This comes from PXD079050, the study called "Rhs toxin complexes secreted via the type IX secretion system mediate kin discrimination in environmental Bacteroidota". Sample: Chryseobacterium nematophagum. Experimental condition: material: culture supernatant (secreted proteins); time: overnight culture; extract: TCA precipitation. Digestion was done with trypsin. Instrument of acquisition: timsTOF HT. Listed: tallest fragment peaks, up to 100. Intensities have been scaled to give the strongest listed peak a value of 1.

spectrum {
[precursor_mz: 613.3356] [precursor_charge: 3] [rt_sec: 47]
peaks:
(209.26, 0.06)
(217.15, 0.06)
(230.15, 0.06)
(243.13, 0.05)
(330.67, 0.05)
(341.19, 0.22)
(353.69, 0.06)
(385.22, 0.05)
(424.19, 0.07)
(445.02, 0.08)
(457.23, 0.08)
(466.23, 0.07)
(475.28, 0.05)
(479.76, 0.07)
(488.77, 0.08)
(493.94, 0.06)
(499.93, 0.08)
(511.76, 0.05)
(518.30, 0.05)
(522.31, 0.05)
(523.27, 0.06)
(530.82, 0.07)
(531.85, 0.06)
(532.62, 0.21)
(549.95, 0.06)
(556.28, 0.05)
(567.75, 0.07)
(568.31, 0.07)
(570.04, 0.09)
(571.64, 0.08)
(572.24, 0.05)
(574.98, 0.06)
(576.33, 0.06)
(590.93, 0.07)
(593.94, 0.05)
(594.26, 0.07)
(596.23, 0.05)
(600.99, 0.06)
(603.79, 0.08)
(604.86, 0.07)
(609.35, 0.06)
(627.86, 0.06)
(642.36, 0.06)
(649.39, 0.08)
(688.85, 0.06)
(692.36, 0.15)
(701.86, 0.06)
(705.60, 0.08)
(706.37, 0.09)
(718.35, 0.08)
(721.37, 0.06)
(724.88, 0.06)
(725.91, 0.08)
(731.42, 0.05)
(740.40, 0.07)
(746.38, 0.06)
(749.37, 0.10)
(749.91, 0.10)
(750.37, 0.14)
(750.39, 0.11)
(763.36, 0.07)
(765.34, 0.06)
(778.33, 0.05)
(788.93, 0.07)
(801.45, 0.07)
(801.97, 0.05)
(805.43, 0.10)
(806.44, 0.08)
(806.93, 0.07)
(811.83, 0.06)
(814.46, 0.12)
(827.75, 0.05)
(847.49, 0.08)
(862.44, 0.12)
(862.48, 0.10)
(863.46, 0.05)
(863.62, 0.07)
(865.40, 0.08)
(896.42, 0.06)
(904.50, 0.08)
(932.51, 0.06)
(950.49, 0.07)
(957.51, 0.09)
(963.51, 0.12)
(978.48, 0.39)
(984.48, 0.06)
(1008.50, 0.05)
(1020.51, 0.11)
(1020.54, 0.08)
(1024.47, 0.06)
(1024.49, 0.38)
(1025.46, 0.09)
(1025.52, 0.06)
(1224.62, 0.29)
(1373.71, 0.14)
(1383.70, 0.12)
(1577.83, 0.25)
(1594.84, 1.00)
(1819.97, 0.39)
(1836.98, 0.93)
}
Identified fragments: 341.19 is y3 | 692.36 is y6 | 749.37 is y7 | 862.44 is y8 | 963.51 is y9 | 1020.51 is y10 | 749.91 is y14 2+ | 532.62 is y15 3+ | 862.48 is y16 2+ | 488.77 is b9 2+ | 642.36 is b12 2+ | 1577.83 is y15-H2O | 801.45 is b7-NH3 | 479.76 is b9-H2O 2+ | 740.40 is b14-H2O 2+
Top candidate: NKPHLN(deam)IGTIGHVDHGK (outside chance, 25%) / NKPHLNIGTIGHVDHGK selected as M+1 (outside chance, 20%) / N(deam)KPHLNIGTIGHVDHGK (outside chance, 15%)
Observed mass: 1836.985 Da